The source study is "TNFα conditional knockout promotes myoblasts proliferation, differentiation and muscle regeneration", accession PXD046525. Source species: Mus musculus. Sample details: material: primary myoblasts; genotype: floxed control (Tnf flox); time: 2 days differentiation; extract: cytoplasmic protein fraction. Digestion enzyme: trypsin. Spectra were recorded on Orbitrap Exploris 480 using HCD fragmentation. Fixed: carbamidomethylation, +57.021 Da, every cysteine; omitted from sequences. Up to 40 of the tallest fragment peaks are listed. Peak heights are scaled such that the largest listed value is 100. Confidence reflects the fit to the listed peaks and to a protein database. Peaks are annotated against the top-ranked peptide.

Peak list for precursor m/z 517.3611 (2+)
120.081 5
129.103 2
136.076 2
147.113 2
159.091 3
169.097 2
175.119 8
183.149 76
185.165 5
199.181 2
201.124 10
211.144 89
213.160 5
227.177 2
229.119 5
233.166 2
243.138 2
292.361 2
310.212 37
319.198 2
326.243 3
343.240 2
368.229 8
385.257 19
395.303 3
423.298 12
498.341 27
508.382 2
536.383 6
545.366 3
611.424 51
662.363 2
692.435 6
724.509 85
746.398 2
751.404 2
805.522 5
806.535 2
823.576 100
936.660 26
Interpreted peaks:
175.119	y1
183.149	a2
185.165	int. LV-CO
199.181	int. LL-CO
211.144	b2
213.160	int. LV
227.177	int. LL
310.212	b3
326.243	int. LVL
368.229	y3-NH3
385.257	y3
395.303	a4
423.298	b4
498.341	y4
536.383	b5
611.424	y5
724.509	y6
823.576	y7
936.660	y8
Best match: PLVLLIPLR
Probability: 99%
Modifications: none
Elemental formula: C51H92N12O10
Calculated monoisotopic mass: 1032.7059 Da
Precursor mass error: +1.7 ppm
Intensity explained: 90%
Backbone bonds with an ion: 7 of 8
Protein match: Cysteine protease ATG4B (Atg4b, Q8BGE6)
Position in protein: 221-229
Species: Mus musculus
Observed mass: 1032.708 Da
Residues the ladder does not order: P7-L8